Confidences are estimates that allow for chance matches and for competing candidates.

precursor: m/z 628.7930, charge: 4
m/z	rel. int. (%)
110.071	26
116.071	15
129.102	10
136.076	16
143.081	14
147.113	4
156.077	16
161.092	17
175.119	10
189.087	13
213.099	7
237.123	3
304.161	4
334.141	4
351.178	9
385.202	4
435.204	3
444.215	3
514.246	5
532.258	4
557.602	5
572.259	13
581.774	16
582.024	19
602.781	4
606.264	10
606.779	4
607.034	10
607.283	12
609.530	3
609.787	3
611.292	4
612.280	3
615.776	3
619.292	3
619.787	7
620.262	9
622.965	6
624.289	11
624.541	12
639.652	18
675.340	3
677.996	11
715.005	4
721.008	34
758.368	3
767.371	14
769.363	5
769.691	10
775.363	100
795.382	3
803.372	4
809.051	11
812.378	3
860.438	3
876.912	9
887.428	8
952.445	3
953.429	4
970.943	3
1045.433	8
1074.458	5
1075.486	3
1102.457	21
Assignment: STYEDKASRERPEYLDHMER
Match confidence: 99%
Mods: none | Formula: C105H162N32O38S | Calculated monoisotopic mass: 2511.1448 Da | Precursor mass error: -0.8 ppm | Intensity explained: 58% | Backbone bonds with an ion: 10 of 19 | Protein: Protein translocase subunit SecA (secA, B2UPV6) | Taxon: Akkermansia muciniphila | Residues the ladder does not order: K6-E13, Y14-D16
Ion assignments: y1 = 175.119 | y2 = 304.161 | y3 = 435.204 | y4 = 572.259 | y15+++ = 639.652 | y16+++ = 677.996 | y17+++ = 721.008 | y18++++ = 581.774 | y19+++ = 809.051 | y19++++ = 607.034 | b2 = 189.087 | b13++ = 775.363 | b16++ = 970.943 | y8-H2O = 1074.458 | b3-H2O = 334.141 | a2 = 161.092 | p-H2O++++ = 624.289 | p-NH3++++ = 624.541 | H immonium = 110.071 | Y immonium = 136.076 | y18++++ iso1 = 582.024 | y19++++ iso1 = 607.283

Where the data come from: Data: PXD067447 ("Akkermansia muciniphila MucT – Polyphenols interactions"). The analysed material came from Akkermansia muciniphila ATCC BAA-835. Sample details: strain: MucT (ATCC BAA-835); material: cells; medium: basal medium; treatment: vehicle control; time: 21 h. Digestion: trypsin. Acquisition: HCD on Orbitrap Exploris 480.